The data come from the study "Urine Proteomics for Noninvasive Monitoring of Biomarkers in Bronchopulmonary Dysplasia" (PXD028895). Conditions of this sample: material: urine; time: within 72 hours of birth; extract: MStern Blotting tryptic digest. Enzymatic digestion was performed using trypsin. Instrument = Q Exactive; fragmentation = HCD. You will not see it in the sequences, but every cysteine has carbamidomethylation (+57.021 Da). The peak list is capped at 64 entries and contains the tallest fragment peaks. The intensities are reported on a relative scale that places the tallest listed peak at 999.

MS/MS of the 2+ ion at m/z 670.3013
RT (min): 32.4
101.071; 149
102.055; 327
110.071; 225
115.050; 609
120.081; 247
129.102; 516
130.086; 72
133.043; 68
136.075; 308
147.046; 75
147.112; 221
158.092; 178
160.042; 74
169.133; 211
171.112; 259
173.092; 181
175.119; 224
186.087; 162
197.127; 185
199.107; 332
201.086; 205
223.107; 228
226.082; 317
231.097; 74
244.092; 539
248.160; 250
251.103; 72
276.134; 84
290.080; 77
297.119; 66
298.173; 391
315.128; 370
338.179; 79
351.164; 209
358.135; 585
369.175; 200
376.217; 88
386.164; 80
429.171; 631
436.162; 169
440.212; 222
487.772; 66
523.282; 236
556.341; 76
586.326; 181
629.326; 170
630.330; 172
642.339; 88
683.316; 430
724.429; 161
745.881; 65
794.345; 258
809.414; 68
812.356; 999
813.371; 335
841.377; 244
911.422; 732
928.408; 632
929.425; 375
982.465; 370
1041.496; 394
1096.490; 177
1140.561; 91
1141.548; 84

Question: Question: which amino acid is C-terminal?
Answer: Lysine, symbol K.

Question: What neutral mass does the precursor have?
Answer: The m/z less the proton mass (1.00728), all multiplied by 2, is 1338.588 Da.

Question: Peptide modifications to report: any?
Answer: Yes, list carbamylation on the N-terminus.

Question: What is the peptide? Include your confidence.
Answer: [+43.0058]-AENAVECFQTK [highly likely]

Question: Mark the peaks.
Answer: y6 812.36, y7 911.42, b4 429.17, b1 115.05, b3 358.14, b2 244.09, y1-18 129.10, y5 683.32, ENA internal 315.13, y8 982.47, immonium E 102.06, b2-18 226.08, AV internal 171.11, y6-18 794.35, y2 248.16, immonium F 120.08, y4 523.28, y1 147.11, NA-28 internal 158.09, CFQ internal 436.16, NA internal 186.09, immonium Q 101.07, y3 376.22, FQ internal 276.13, EC internal 290.08, y1-17 130.09, immonium C(cam) 133.04, ENA-18 internal 297.12

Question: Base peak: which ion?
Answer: m/z 812.356 represents y6, namely the last 6 residues (ECFQTK), charge 1+.